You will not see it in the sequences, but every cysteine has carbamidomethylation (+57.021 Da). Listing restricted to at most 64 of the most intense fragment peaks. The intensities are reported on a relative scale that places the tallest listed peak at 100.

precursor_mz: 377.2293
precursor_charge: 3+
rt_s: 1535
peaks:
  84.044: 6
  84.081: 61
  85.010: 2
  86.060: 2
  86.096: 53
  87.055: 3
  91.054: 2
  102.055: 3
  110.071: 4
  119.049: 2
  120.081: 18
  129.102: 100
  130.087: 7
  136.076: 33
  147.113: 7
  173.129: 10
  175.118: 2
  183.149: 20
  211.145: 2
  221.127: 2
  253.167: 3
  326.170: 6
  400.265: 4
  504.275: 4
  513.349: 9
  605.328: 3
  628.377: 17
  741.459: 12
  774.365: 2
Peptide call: YKPLDLRPK
Confidence: 90%
Alternatives: KLM[+15.9949]DLLPKR (5%)
The evidence is split between these peptides.
Formula: C53H88N14O13
Error: +0.5 ppm
Share of listed intensity explained: 78%
Precursor neutral mass: 1128.666 Da
Order taken from the database: Y1-P3, R7-P8
Ion assignments for the first candidate:
m/z 129.10: y1-H2O+
m/z 84.08: K-NH3 immonium
m/z 86.10: L/I immonium
m/z 136.08: Y immonium
m/z 628.38: y5+
m/z 741.46: y6+
m/z 513.35: y4+
m/z 147.11: y1+
m/z 130.09: y1-NH3+
m/z 326.17: PLD internal
m/z 400.27: y3+

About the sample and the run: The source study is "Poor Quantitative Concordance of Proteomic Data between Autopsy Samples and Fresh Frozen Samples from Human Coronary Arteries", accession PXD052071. The origin of the sample is Homo sapiens. Sample conditions: material: left anterior descending coronary artery, proximal segment. Protease for the digest: trypsin. The instrument was Q Exactive HF, and the fragmentation method was HCD.